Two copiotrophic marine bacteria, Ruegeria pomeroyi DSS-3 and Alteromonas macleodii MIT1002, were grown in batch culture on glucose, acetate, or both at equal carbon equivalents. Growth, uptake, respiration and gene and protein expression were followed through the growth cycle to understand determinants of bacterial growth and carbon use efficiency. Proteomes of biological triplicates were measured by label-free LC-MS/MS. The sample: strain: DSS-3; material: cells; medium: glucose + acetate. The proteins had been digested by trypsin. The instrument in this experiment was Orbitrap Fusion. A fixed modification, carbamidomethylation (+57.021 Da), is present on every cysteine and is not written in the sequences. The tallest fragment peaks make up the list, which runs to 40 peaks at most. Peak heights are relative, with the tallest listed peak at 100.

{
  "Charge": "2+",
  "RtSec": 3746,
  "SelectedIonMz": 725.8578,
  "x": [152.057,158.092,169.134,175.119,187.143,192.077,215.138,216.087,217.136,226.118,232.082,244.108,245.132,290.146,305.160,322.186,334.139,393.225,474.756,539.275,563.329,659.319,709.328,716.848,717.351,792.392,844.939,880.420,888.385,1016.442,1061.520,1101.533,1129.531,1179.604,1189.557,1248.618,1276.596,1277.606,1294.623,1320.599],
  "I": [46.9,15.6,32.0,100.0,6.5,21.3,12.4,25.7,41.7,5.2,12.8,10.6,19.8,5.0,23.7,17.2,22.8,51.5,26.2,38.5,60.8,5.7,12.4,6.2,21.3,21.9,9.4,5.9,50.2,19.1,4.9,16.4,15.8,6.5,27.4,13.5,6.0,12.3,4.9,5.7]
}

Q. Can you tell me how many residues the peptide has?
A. It contains 11 residues.

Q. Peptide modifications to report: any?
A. No, none to report.

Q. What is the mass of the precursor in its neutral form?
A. 1449.701 Da, which is the difference m/z − 1.00728 multiplied by 2.

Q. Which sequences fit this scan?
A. LMEERNDQIFR - 99%

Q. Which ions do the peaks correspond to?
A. 175.119 (y_1), 322.186 (y_2), 563.329 (y_4), 792.392 (y_6), 474.756 (y_7++), 539.275 (y_8++), 245.132 (b_2), 659.319 (b_5), 888.385 (b_7), 1016.442 (b_8), 1129.531 (b_9), 1276.596 (b_10), 158.092 (y_1-NH3), 305.160 (y_2-NH3), 1189.557 (y_9-NH3), 1320.599 (y_10-NH3), 217.136 (a_2), 1101.533 (a_9), 716.848 (p-H2O++), 717.351 (p-NH3++)

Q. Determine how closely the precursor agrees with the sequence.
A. -1.7 ppm, based on a calculated m/z of 725.8590.

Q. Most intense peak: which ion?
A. The identity of the m/z 175.119 peak is y_1: the last residue (R), charge 1+.

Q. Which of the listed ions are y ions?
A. y1, y2, y4, y6, y7 and y8.

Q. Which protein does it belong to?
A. Peptidase, M23/M37 family (SPO2230, Q5LR99, Ruegeria pomeroyi), residues 272 to 282.